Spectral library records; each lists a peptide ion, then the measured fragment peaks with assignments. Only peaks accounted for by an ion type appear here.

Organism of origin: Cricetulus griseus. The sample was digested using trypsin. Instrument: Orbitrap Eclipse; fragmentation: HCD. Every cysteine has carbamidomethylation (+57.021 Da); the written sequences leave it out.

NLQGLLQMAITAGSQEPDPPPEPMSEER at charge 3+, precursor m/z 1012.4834
213.09/10 <internal PD>
227.10/5 <internal EP>
228.13/5 <b(2)+>
258.11/4 <internal QE>
304.16/5 <y(2)+>
356.19/5 <b(3)+>
413.21/3 <b(4)+>
487.72/6 <y(8)++>
498.30/4 <a(5)+>
509.27/5 <b(5)-NH3+>
526.30/6 <b(5)+>
536.24/40 <y(9)++>
584.77/100 <y(10)++>
622.35/6 <b(6)-NH3+>
639.38/6 <b(6)+>
690.81/8 <y(12)++>
748.33/32 <y(6)+>
881.45/5 <b(8)-NH3+>
952.49/8 <b(9)-NH3+>
969.51/10 <b(9)+>
974.42/21 <y(8)+>
1071.47/21 <y(9)+>
1082.60/9 <b(10)+>
1168.53/92 <y(10)+>
1380.60/19 <y(12)+>
How sure: confident

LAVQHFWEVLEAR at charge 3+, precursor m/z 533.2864
157.13/99 <a(2)+>
159.09/20 <imm W>
175.12/32 <y(1)+>
185.13/67 <b(2)+>
246.15/86 <y(2)+>
284.20/30 <b(3)+>
285.14/32 <internal HF>
365.19/30 <internal VQH>
375.20/37 <y(3)+>
436.23/15 <internal AVQH>
488.28/79 <y(4)+>
587.35/73 <y(5)+>
593.81/82 <y(9)++>
648.83/38 <y(10)-H2O++>
699.37/14 <y(6)-NH3+>
707.37/23 <y(11)++>
716.39/78 <y(6)+>
742.88/86 <y(12)++>
902.47/100 <y(7)+>
1011.51/16 <b(8)+>
1049.54/84 <y(8)+>
1186.60/28 <y(9)+>
How sure: confident

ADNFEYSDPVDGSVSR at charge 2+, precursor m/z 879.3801
159.08/2 <a(2)+>
175.12/4 <y(1)+>
187.07/6 <b(2)+>
230.08/4 <internal DN>
234.12/8 <internal NF-CO>
249.12/2 <internal FE-CO>
262.12/7 <internal NF>
262.15/6 <y(2)+>
273.12/2 <a(3)+>
277.12/6 <internal FE>
283.10/2 <b(3)-H2O+>
301.11/26 <b(3)+>
361.22/3 <y(3)+>
377.14/3 <internal DNF>
391.16/8 <internal NFE>
408.71/2 <y(8)++>
420.19/15 <a(4)+>
431.16/3 <b(4)-NH3+>
440.18/2 <internal FEY>
448.18/12 <b(4)+>
448.25/2 <y(4)+>
505.27/30 <y(5)+>
506.19/2 <internal DNFE>
549.23/3 <a(5)+>
559.21/3 <b(5)-H2O+>
560.20/7 <b(5)-NH3+>
577.22/11 <b(5)+>
620.30/12 <y(6)+>
712.29/2 <a(6)+>
719.37/2 <y(7)+>
722.28/2 <b(6)-H2O+>
723.26/4 <b(6)-NH3+>
740.29/4 <b(6)+>
798.41/3 <y(8)-H2O+>
816.42/100 <y(8)+>
931.44/24 <y(9)+>
942.35/2 <b(8)+>
1000.46/2 <y(10)-H2O+>
1018.48/50 <y(10)+>
1163.53/3 <y(11)-H2O+>
1181.54/53 <y(11)+>
1292.57/5 <y(12)-H2O+>
1310.58/28 <y(12)+>
1457.65/5 <y(13)+>
How sure: confident

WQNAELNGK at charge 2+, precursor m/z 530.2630
129.10/71 <y(1)-H2O+>
130.09/17 <y(1)-NH3+>
147.11/36 <y(1)+>
159.09/100 <imm W>
204.13/12 <y(2)+>
298.12/23 <b(2)-NH3+>
315.14/20 <b(2)+>
318.18/24 <y(3)+>
428.22/14 <y(8)-H2O++>
431.26/21 <y(4)+>
560.30/14 <y(5)+>
631.34/25 <y(6)+>
728.36/12 <y(7)-NH3+>
745.38/60 <y(7)+>
856.41/57 <y(8)-NH3+>
873.44/14 <y(8)+>
895.40/9 <b(8)-H2O+>
How sure: confident

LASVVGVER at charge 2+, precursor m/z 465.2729
102.05/6 <imm E>
157.13/55 <a(2)+>
159.08/3 <internal AS>
159.11/16 <internal SV-CO>
169.10/4 <internal SV-H2O>
175.12/25 <y(1)+>
185.13/48 <b(2)+>
187.11/8 <internal SV>
199.14/3 <internal VV>
254.15/17 <b(3)-H2O+>
272.16/18 <b(3)+>
280.16/6 <y(5)++>
286.14/4 <internal GVE>
353.22/8 <b(4)-H2O+>
399.73/5 <y(8)-H2O++>
403.23/4 <y(3)+>
456.27/6 <precursor-H2O++>
460.25/49 <y(4)+>
559.32/64 <y(5)+>
658.39/18 <y(6)+>
745.42/100 <y(7)+>
816.45/30 <y(8)+>
How sure: confident